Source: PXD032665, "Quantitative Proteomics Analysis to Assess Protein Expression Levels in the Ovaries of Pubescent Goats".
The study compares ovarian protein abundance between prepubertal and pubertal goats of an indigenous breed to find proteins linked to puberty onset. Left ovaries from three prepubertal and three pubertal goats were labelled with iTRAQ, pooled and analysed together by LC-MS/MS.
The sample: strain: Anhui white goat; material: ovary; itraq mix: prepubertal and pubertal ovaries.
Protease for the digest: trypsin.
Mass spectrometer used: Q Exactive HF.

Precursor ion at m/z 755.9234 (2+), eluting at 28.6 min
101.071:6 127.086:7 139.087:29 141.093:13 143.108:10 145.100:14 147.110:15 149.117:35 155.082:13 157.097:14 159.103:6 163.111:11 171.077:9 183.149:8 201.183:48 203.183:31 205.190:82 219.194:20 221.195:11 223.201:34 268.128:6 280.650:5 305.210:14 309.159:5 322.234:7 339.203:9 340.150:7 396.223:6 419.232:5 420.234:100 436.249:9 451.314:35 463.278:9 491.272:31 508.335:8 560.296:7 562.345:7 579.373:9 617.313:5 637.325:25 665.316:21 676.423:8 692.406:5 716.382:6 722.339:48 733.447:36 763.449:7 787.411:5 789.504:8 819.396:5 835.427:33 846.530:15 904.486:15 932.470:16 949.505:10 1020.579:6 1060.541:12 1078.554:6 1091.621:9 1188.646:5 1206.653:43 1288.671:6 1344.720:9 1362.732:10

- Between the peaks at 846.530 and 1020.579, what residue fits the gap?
  A difference of 174.049 is observed; it matches cysteine (C) with propionamide, residue mass 174.046.

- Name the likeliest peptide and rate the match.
  [iTRAQ8plex]-DAC[Propionamide]GPLQK[iTRAQ8plex] 90%

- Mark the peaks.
  y1 = 451.314, y2 = 579.373, y4 = 789.504, y5 = 846.530, y6 = 1020.579, y7 = 1091.621, b1 = 420.234, b2 = 491.272, b3 = 665.316, b4 = 722.339, b5 = 819.396, b6 = 932.470, b7 = 1060.541, y2-NH3 = 562.345, a2 = 463.278, a3 = 637.325, a6 = 904.486, int GPLQ = 396.223, immonium Q = 101.071, intact tag = 305.210